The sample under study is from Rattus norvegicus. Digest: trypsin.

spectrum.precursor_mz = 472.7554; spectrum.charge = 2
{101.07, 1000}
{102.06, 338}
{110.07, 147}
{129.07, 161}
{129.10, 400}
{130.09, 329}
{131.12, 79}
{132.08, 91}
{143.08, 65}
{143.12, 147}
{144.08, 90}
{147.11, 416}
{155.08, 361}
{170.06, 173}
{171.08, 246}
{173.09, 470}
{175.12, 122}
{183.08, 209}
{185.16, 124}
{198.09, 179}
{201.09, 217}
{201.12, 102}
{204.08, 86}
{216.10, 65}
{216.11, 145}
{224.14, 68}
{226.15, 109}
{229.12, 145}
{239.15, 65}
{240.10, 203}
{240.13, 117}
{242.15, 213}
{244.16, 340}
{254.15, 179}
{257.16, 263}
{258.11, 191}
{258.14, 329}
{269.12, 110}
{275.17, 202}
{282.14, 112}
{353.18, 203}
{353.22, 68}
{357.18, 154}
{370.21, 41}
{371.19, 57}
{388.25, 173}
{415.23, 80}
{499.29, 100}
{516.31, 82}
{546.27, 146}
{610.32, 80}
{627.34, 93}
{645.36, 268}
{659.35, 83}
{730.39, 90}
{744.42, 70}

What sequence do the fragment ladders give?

The neutral mass calculated from the precursor m/z 472.7554 and charge 2+ is 943.496 Da.

Take water plus a proton (19.018) as the start and read the y series from the C-terminus:
y1 147.11: +128.09 = K
y2 275.17: +128.06 = Q
y3 388.25: +113.08 = L/I
y4 516.31: +128.06 = Q
y5 645.36: +129.05 = E
y6 744.42: +99.06 = V
How far from the last y ion to MH+? 200.08 = maybe A + E; order not shown

From these steps alone: (200.08 Da)VEQLQK. L stands for leucine or isoleucine, which have the same mass.

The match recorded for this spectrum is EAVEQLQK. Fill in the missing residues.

200.08: EA, 200.080 by calculation
Its calculated mass is 943.497 Da, and the precursor gives 943.496.

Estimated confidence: confident
Ions assigned: imm. Q at 101.07; a1 at 102.06; y1-H2O at 129.10; y1-NH3 at 130.09; y1 at 147.11; a2 at 173.09; b2-H2O at 183.08; b2 at 201.09; y2-H2O at 257.16; y2-NH3 at 258.14; y2 at 275.17; b3-H2O at 282.14; int(EQL-H2O) at 353.18; int(VEQ) at 357.18; int(QLQ) at 370.21; int(EQL) at 371.19; y3 at 388.25; y4-NH3 at 499.29; y4 at 516.31; y5-H2O at 627.34; y5 at 645.36; y6 at 744.42